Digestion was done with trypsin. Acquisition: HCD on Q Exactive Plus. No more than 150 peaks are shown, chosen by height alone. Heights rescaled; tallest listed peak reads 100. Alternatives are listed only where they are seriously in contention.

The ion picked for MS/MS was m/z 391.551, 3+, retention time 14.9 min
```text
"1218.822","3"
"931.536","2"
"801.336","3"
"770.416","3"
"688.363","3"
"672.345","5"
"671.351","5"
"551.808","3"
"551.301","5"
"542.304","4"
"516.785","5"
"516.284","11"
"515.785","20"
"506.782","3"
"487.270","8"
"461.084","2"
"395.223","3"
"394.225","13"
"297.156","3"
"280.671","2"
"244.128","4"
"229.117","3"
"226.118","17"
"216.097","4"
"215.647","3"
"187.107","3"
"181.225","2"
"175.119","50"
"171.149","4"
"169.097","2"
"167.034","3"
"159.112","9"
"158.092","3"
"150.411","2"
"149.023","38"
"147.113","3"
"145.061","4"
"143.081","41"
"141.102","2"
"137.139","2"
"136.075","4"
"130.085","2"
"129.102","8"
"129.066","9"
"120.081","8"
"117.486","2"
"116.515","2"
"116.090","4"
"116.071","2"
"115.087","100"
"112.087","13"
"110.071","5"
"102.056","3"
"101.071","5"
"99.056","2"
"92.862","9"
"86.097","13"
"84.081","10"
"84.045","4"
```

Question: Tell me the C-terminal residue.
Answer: Arginine, written R.

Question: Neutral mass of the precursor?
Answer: Applying (m/z − 1.00728) × 3 yields 1171.631 Da.

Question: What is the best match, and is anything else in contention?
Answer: AAGSVVEEVRR
Estimated probability: 0.99

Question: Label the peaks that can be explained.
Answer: a2 (115.09) | y1 (175.12) | b2 (143.08) | y9 2+ (515.79) | int. GSV-H2O (226.12) | y6 2+ (394.23) | Imm-R-NH3 (112.09) | y9 2+ iso1 (516.28) | int. SV-CO (159.11) | int. AG (129.07) | y8 2+ (487.27) | y9 2+ iso2 (516.79) | y5-NH3 (671.35) | int. AG-CO (101.07) | y10 2+ (551.30) | a2 iso1 (116.09) | int. GSV (244.13) | int. AGS (216.10) | Imm-E-H2O (84.05) | y4-NH3 (542.30) | int. GS (145.06) | y3 2+ (215.65) | int. SV (187.11) | y9-H2O 2+ (506.78) | y1-NH3 (158.09) | y10 2+ iso1 (551.81) | y6-NH3 (770.42) | Imm-E (102.06) | int. VE (229.12) | int. SV-H2O (169.10)

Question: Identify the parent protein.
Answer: K(+)-insensitive pyrophosphate-energized proton pump (hppA, A0A9W6LRV1, Methylocystis echinoides), residues 562 to 572; number of other genes with the same peptide: 2.

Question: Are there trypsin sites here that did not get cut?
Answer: 1 left uncut: after R10.